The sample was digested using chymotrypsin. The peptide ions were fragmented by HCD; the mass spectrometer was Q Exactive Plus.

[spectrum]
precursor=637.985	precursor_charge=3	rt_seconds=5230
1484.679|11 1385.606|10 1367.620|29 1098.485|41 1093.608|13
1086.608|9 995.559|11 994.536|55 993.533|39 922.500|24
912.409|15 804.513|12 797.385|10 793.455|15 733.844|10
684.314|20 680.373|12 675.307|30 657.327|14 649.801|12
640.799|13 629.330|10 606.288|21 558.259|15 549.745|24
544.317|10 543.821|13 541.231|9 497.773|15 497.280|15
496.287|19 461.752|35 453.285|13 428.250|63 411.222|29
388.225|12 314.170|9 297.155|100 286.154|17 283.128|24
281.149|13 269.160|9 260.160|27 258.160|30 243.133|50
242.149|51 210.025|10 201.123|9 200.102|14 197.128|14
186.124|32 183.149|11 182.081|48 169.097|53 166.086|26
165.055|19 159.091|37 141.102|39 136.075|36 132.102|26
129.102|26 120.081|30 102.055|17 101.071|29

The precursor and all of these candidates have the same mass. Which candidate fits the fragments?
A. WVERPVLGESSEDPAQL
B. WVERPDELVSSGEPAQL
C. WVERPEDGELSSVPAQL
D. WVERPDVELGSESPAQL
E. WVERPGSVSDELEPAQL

Chosen: C (WVERPEDGELSSVPAQL). Matched fragment ions of the b and y series: 5 for A, 6 for B, 12 for C, 5 for D and 5 for E.

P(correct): 99%
Annotated peaks: y1 (132.10), y2 (260.16), y4 (428.25), b2 (286.15), b6 (797.39), b7 (912.41), b9 (1098.49), b9²⁺ (549.75), b10²⁺ (606.29), b11²⁺ (649.80), b12 (1385.61), b13 (1484.68), y2-H2O (242.15), y2-NH3 (243.13), y3-NH3 (314.17), y4-NH3 (411.22), b9-NH3²⁺ (541.23), b11-H2O²⁺ (640.80), b12-H2O (1367.62), b12-H2O²⁺ (684.31), b13-H2O²⁺ (733.84), a2 (258.16), int(PAQ) (297.16), Imm-Q (101.07), Imm-E (102.06), Imm-W (159.09)